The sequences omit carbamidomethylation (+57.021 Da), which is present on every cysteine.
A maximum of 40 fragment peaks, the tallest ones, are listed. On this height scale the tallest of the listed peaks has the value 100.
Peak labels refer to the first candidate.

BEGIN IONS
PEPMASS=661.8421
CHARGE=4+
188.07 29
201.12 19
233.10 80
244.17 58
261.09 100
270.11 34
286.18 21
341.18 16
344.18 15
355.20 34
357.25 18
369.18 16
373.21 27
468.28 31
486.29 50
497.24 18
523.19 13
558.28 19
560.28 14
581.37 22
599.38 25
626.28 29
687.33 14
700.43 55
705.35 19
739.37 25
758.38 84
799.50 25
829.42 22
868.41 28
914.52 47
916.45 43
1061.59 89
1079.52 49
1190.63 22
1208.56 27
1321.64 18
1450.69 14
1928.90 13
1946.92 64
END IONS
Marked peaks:
ion	m/z
b2	201.12
PGD internal	270.11
TAI internal	286.18
b4-H2O	355.20
VPGD internal	369.18
b4	373.21
b5-H2O	468.28
b5	486.29
PGDVQ internal	497.24
y4	560.28
b6-H2O	581.37
b6	599.38
PGDVQE internal	626.28
y6	758.38
y7	829.42
y8	916.45
y9	1079.52
y10	1208.56
y11	1321.64
y12	1450.69
y17-H2O	1928.90
y17	1946.92
Peptide matches:
- TVTAIIVPGDVQELEYSAPTHEFK, firm
Elemental formula: C120H186N28O39
Theoretical neutral mass: 2643.3432 Da
Error: -1.5 ppm
Backbone bonds with an ion: 13 of 23
From protein: Thiamine pyrophosphate-containing protein YdaP (ydaP, A0ABY3YWH3)
Location: 155-178
Measured neutral mass: 2643.339 Da
Residues the ladder does not order: T1-V2, T3-A4, P8-Q12, P19-T20, H21-K24

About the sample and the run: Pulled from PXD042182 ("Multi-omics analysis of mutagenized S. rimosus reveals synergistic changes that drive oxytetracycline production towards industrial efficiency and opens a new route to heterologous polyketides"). Species: Streptomyces rimosus subsp. rimosus. Conditions of this sample: material: cells. The proteins were cleaved with trypsin. Acquisition was done on Q Exactive HF. Note that fragments of known charge are reported as if singly charged.